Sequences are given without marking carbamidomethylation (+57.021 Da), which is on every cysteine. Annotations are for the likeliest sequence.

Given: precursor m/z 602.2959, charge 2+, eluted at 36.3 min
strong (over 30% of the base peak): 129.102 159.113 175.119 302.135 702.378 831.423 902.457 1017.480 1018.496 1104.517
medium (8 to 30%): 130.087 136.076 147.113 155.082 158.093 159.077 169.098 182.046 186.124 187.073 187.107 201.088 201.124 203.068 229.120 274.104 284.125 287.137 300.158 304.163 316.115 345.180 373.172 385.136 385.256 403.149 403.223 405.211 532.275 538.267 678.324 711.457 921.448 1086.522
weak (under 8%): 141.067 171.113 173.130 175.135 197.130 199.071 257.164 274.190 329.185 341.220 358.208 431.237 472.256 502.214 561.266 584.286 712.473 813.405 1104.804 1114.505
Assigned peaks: 175.119 (y1) | 304.163 (y2) | 532.275 (y4) | 702.378 (y6) | 831.423 (y7) | 902.457 (y8) | 1017.480 (y9) | 1104.517 (y10) | 187.107 (b2) | 302.135 (b3) | 373.172 (b4) | 502.214 (b5) | 158.093 (y1-NH3) | 287.137 (y2-NH3) | 813.405 (y7-H2O) | 169.098 (b2-H2O) | 284.125 (b3-H2O) | 159.113 (a2) | 345.180 (a4) | 159.077 (int(DA-CO)) | 171.113 (int(VA)) | 187.073 (int(DA)) | 201.088 (int(AE)) | 201.124 (int(EV-CO)) | 203.068 (int(SD)) | 229.120 (int(EV)) | 274.104 (int(SDA)) | 300.158 (int(AEV)) | 316.115 (int(DAE)) | 403.149 (int(SDAE))
Possible peptides:
#1 VSDAEVAEVER (high, 99%)
Precursor mass error: -0.5 ppm; Source protein: Dihydroxy-acid dehydratase (ilvD, Q1LEH9); Residues: 179-189; Taxon: Cupriavidus metallidurans; Neutral mass: 1202.577 Da; Stretches of unproven order: V6-A7, E8-V9

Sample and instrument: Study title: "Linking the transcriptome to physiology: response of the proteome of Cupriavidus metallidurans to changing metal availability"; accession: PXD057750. The sample comes from Cupriavidus metallidurans CH34. Experimental condition: medium: Tris-buffered mineral salt medium with sodium gluconate. Peptides were generated by digestion with trypsin. Fragment spectra were generated by HCD and measured on Orbitrap Exploris 480.